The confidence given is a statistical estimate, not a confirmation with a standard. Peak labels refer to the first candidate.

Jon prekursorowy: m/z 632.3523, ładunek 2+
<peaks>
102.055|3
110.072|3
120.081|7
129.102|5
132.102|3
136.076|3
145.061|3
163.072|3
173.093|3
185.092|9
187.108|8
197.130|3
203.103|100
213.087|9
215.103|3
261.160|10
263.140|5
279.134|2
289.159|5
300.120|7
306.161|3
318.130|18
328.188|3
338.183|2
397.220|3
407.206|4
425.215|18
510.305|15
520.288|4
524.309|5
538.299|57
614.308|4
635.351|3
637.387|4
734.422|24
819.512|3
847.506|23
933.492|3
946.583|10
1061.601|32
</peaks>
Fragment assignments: 110.072 is immonium H; 185.092 is y2-H2O; 187.108 is int(VD-CO); 197.130 is int(PV); 203.103 is y2; 213.087 is int(DP); 215.103 is int(VD); 300.120 is y3-H2O; 318.130 is y3; 328.188 is int(IVD); 338.183 is int(LSH); 397.220 is a4; 407.206 is b4-H2O; 425.215 is b4; 510.305 is a5; 520.288 is b5-H2O; 524.309 is int(PVIVD); 538.299 is b5; 635.351 is b6; 734.422 is b7; 819.512 is a8; 847.506 is b8; 1061.601 is b10
Best match: SLSHLPVIVDPS
How sure: 0.99
Modifications: none
Monoisotopic mass: 1262.6871 Da
Mass error: +2.4 ppm
Explained intensity: 82%
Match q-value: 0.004
Specificity: one end was not made by the enzyme
Stretches of unproven order: S1-H4, P11-S12

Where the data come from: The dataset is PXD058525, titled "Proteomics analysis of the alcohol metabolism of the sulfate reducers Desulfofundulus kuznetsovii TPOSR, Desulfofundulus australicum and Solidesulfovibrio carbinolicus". Recorded for this sample: organism: Desulfofundulus kuznetsovii; strain: TPOSR; material: cells; genotype: wild type; treatment: electron donor: lactate (control); dose: 20 mM; time: mid-exponential phase; setting: 55 °C. The protease used was trypsin. Instrument = Orbitrap Exploris 480; fragmentation = HCD.